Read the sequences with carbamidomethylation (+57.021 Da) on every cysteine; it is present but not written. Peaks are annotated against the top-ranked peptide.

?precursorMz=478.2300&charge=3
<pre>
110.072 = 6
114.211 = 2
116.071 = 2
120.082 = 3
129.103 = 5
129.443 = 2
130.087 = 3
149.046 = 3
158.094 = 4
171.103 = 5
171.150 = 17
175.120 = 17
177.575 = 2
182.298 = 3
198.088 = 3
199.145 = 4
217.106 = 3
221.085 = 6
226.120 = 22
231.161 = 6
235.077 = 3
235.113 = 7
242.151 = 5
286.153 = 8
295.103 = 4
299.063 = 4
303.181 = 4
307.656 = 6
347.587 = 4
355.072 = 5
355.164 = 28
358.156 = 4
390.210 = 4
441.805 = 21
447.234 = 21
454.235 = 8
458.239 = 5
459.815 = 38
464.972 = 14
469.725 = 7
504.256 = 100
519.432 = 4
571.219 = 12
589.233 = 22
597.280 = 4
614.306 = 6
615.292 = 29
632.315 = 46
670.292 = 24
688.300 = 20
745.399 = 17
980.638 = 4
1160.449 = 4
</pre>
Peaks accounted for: 175.120 -> y1 +R; 303.181 -> y2 +Q; 390.210 -> y3 +S; 447.234 -> y4 +G; 504.256 -> y5 +G; 632.315 -> y6 +Q; 745.399 -> y7 +L; 235.077 -> b2 +M[Oxidation]S; 589.233 -> b5 +PQE; 688.300 -> b6 +V; 158.094 -> y1-NH3; 286.153 -> y2-NH3; 614.306 -> y6-H2O; 615.292 -> y6-NH3; 307.656 -> y6-H2O 2+; 571.219 -> b5-H2O; 670.292 -> b6-H2O; 226.120 -> internal PQ; 242.151 -> internal LQ; 355.164 -> internal PQE; 454.235 -> internal PQEV
Candidate: M[Oxidation]SPQEVLQGGSQR (0.90)
Molecular formula: C57H97N19O22S | Calculated monoisotopic mass: 1431.6776 Da | Share of listed intensity explained: 67% | Protein: Upstream stimulatory factor 1 (USF1, P22415) | Order not fixed by the main ion series: M1-S2, P3-E5

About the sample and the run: Organism: Homo sapiens. Ions fragmented via HCD.